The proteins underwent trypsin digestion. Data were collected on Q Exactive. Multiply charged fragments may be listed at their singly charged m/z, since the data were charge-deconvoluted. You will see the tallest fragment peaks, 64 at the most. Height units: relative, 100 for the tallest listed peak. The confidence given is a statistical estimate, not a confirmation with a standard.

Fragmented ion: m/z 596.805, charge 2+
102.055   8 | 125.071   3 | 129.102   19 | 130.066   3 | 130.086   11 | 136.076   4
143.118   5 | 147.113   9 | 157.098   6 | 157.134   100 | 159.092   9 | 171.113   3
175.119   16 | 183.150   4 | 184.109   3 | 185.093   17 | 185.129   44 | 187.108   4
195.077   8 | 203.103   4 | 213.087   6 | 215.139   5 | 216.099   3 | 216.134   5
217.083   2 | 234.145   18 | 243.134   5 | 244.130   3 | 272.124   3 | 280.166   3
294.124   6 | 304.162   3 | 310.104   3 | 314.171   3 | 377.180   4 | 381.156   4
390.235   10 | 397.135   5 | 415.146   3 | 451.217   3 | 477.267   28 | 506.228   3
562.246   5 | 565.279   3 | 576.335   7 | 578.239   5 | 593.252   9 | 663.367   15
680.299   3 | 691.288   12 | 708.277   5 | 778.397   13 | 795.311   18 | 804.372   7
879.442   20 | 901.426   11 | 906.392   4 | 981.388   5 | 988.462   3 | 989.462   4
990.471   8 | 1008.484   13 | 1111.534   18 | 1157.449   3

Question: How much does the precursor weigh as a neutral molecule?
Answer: 1191.595 Da, calculated as (m/z − 1.00728) × 2.

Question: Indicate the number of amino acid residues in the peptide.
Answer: Its length is 12 residues.

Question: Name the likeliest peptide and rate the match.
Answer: ALETDSVSGVSK (prob. 99%)

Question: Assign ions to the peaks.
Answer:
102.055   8 immonium E | 125.071   3 n/a | 129.102   19 y1-H2O | 130.066   3 n/a | 130.086   11 y1-NH3 | 136.076   4 n/a
143.118   5 n/a | 147.113   9 y1 | 157.098   6 internal GV | 157.134   100 a2 | 159.092   9 n/a | 171.113   3 n/a
175.119   16 n/a | 183.150   4 n/a | 184.109   3 n/a | 185.093   17 n/a | 185.129   44 b2 | 187.108   4 internal SV
195.077   8 n/a | 203.103   4 n/a | 213.087   6 n/a | 215.139   5 internal LE-CO | 216.099   3 n/a | 216.134   5 y2-H2O
217.083   2 internal TD | 234.145   18 y2 | 243.134   5 internal LE | 244.130   3 internal VSG | 272.124   3 n/a | 280.166   3 n/a
294.124   6 n/a | 304.162   3 n/a | 310.104   3 n/a | 314.171   3 b3 | 377.180   4 n/a | 381.156   4 n/a
390.235   10 y4 | 397.135   5 n/a | 415.146   3 n/a | 451.217   3 n/a | 477.267   28 y5 | 506.228   3 n/a
562.246   5 n/a | 565.279   3 n/a | 576.335   7 y6 | 578.239   5 n/a | 593.252   9 n/a | 663.367   15 y7
680.299   3 n/a | 691.288   12 n/a | 708.277   5 n/a | 778.397   13 y8 | 795.311   18 n/a | 804.372   7 n/a
879.442   20 y9 | 901.426   11 n/a | 906.392   4 n/a | 981.388   5 n/a | 988.462   3 n/a | 989.462   4 n/a
990.471   8 y10-H2O | 1008.484   13 y10 | 1111.534   18 n/a | 1157.449   3 n/a

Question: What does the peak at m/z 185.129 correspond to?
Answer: mz=185.129; ion=b2; description=the first 2 residues (AL), charge 1+

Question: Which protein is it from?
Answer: Polycomb protein SUZ12 (SUZ12, Q15022), residues 721 to 732.

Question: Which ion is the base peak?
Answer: The m/z 157.134 peak is a2, meaning the first 2 residues (AL), charge 1+, minus CO.

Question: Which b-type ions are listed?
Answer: b2 and b3.